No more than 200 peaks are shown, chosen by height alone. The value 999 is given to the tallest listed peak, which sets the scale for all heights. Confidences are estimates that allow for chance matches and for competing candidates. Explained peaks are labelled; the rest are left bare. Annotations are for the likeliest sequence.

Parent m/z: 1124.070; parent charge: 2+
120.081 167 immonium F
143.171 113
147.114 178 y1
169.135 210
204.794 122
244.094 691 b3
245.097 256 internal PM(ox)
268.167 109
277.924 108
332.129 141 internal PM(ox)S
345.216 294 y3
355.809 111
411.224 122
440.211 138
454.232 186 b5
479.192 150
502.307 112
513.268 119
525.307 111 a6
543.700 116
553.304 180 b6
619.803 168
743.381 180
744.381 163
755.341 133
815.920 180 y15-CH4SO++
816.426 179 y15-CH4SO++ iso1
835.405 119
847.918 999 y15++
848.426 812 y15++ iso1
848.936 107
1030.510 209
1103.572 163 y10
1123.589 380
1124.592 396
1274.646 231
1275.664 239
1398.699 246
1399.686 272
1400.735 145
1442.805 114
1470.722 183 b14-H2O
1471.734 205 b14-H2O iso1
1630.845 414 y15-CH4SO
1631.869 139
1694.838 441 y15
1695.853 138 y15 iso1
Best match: GDALPVPM(ox)SFLNETVSVEPTK [90%]
Mods: oxidation on M8
Molecular formula: C99H159N23O34S
Calculated mass: 2246.1141 Da
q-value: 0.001
From protein: Mitochondrial translation optimization protein 1 (MTO1, P53070)
Residues: 259-279
Precursor neutral mass: 2246.125 Da

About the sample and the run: The sample was sourced from Saccharomyces cerevisiae. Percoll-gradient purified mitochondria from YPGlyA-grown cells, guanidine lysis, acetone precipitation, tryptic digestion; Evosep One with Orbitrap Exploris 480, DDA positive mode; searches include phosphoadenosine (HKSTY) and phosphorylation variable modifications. The sample: material: mitochondria; genotype: fmp40 deletion; method: Orbitrap Exploris 480, DDA positive mode. The digest was prepared with trypsin. For these spectra the fragmentation method was HCD.